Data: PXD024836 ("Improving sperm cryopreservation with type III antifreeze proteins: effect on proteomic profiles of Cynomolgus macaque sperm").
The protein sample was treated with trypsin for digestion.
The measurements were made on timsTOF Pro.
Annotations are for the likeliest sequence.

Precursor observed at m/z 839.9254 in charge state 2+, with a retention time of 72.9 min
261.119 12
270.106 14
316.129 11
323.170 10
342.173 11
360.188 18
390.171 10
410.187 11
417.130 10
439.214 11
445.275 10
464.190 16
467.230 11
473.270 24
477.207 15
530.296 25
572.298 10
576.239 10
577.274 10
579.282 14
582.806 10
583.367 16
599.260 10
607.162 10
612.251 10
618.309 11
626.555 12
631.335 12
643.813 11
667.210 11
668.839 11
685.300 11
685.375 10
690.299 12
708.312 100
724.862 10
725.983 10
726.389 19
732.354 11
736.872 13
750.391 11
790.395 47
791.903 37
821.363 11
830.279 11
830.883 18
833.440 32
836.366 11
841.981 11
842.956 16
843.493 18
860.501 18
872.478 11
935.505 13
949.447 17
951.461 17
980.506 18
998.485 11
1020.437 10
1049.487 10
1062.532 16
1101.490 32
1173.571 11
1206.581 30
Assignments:
708.312 y6
790.395 y14++
1206.581 y11
473.270 b4
843.493 b8
360.188 b3
949.447 y8
1062.532 y9
464.190 y4
631.335 internal PYLSGL
690.299 y6-H2O
836.366 y7
342.173 b3-H2O
445.275 a4
Possible peptides:
#1 VPYLSGLLQPFSDDK: 45%
#2 VPYLGSLLQPFSDDK: 45%
Precursor neutral mass: 1677.836 Da